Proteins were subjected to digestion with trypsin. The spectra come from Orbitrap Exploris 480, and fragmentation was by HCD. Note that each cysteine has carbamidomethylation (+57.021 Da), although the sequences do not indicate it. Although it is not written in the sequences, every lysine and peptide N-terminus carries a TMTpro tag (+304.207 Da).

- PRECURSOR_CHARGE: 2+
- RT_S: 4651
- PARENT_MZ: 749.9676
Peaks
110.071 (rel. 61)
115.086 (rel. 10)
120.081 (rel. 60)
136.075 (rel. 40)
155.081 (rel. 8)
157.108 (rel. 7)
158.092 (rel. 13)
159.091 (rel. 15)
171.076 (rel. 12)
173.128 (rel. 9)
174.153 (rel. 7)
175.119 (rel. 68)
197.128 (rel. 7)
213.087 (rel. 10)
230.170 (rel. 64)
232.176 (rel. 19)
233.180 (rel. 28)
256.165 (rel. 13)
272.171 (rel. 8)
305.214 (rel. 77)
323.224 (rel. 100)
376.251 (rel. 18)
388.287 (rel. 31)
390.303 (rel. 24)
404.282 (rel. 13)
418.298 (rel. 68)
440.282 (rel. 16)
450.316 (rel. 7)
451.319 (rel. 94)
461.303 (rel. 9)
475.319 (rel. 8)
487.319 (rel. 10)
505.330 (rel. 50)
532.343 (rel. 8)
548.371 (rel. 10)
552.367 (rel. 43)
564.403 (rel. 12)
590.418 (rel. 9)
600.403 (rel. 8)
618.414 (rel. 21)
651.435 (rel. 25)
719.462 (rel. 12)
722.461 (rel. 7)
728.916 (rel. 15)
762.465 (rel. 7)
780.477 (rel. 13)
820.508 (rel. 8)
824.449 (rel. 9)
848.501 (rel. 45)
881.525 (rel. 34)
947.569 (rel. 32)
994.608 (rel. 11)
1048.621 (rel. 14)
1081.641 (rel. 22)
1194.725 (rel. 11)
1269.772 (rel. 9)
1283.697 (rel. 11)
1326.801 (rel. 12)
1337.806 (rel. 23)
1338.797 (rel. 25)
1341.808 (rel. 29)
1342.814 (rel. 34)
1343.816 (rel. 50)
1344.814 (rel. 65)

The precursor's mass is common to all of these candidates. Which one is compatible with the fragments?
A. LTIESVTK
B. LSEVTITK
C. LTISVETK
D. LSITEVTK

D. Matching b and y ions: 8 for A, 8 for B, 8 for C and 14 for D.

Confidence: confident
Interpreted peaks: 451.32 y1; 305.21 intact tag; 418.30 b1; 505.33 b2; 848.50 b5; 552.37 y2; 881.53 y5; 947.57 b6; 651.44 y3; 390.30 a1; 1081.64 y7; 618.41 b3; 1048.62 b7; 780.48 y4; 719.46 b4; 994.61 y6; 487.32 b2-H2O; 590.42 a3; 820.51 a5; 600.40 b3-H2O; 762.47 y4-H2O